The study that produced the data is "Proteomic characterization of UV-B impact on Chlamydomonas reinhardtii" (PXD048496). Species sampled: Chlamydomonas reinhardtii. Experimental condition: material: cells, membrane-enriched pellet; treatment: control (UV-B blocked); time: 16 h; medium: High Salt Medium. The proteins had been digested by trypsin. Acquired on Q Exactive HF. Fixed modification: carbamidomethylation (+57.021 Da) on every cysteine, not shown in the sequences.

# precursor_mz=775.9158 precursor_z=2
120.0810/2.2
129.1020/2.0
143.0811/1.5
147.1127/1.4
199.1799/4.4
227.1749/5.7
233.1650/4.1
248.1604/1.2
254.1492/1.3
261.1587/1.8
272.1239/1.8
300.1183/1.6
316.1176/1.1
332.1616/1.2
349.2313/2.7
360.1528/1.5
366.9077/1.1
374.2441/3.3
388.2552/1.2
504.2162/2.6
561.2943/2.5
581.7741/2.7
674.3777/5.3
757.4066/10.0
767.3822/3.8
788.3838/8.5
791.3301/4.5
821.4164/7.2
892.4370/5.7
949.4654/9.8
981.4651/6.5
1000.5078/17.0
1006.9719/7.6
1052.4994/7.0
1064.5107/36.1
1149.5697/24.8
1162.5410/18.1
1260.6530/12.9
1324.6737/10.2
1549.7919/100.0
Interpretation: IIFIDGAM[Oxidation]GTQIQK, high
Mods: oxidation on M8
Chemical formula: C69H115N17O21S
Theoretical neutral mass: 1549.8174 Da
Mass error: -0.2 ppm
Cleavages seen: 8 of 13
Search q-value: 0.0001
From protein: methionine synthase (CHLRE_06g250902v5, A0A2K3DLZ7)
Stretches of unproven order: G6-A7, G9-Q11, I12-Q13
Fragment ions:
immonium F: 120.0810
y1-H2O: 129.1020
y1: 147.1127
a2: 199.1799
b2: 227.1749
b3: 374.2441
y3: 388.2552
y6: 674.3777
y7: 821.4164
y9: 949.4654
y10-CH4SO: 1000.5078
y10: 1064.5107
y12-CH4SO: 1260.6530